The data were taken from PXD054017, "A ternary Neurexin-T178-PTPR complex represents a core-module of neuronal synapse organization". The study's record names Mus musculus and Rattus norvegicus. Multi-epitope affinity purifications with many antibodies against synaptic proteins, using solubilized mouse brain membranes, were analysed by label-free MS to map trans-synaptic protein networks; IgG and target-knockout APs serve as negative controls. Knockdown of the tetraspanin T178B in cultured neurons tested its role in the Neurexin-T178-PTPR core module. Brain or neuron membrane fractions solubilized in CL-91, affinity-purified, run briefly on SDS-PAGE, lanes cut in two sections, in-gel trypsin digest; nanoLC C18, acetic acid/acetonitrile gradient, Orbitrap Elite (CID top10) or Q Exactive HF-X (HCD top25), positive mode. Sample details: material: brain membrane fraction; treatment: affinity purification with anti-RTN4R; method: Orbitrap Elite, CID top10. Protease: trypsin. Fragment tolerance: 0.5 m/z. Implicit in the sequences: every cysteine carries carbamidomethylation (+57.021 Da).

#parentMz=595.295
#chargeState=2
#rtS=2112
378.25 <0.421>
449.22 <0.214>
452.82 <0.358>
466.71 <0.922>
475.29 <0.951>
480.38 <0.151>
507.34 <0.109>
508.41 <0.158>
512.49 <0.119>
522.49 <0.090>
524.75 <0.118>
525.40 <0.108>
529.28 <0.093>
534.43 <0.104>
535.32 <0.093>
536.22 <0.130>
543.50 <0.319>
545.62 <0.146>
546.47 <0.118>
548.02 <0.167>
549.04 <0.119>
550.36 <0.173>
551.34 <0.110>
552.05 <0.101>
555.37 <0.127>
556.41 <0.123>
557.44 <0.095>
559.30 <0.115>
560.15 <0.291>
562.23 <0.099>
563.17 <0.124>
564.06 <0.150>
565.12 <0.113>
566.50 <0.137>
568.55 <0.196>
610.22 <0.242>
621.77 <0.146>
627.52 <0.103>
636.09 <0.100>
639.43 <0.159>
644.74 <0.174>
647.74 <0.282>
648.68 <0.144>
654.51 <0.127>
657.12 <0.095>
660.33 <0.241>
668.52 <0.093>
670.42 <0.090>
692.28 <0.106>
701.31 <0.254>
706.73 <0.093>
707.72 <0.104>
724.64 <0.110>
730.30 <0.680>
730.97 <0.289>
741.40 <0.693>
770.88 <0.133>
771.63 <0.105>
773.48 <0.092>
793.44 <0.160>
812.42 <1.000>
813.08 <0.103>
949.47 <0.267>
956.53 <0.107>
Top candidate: (fo)-LVHASEQYSK (very likely, 90%)
Mods: formylation on the N-terminus | Elemental formula: C52H80N14O18 | Theoretical neutral mass: 1188.5775 Da | Explained intensity: 31% | Backbone bonds with an ion: 7 of 9 | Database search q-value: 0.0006 | Observed mass: 1188.575 Da | Order not fixed by the main ion series: L1-V2, S9-K10
Assignments: 378.25 b3; 449.22 b4; 475.29 y8²⁺; 507.34 y4-H2O; 525.40 y4; 536.22 b5; 741.40 y6; 793.44 b7; 812.42 y7; 949.47 y8; 956.53 b8